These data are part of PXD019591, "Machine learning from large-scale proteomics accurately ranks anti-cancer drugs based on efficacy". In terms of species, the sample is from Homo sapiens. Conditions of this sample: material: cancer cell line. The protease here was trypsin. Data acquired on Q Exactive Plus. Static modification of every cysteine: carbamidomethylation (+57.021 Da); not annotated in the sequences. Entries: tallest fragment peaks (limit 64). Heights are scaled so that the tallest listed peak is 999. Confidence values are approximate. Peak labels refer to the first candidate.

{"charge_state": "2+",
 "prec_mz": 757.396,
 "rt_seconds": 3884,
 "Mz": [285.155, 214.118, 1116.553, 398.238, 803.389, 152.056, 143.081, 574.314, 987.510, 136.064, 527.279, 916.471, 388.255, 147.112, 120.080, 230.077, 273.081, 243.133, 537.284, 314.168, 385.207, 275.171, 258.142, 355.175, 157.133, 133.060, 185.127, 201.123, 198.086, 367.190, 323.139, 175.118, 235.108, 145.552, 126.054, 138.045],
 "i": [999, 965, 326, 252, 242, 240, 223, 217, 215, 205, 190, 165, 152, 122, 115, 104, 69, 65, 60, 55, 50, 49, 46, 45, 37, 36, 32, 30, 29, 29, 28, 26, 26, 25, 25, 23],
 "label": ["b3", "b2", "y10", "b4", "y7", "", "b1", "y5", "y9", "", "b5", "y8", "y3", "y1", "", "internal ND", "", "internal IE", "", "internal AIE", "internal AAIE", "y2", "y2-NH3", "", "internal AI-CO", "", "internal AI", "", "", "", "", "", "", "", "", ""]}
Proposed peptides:
  [+43.0058]-VAAIEALNDGELQK - probable
PTMs: carbamylation on the N-terminus; Monoisotopic mass: 1512.7784 Da; Intensity explained: 82%; Bond coverage: 11 of 13; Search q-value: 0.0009; Neutral mass: 1512.777 Da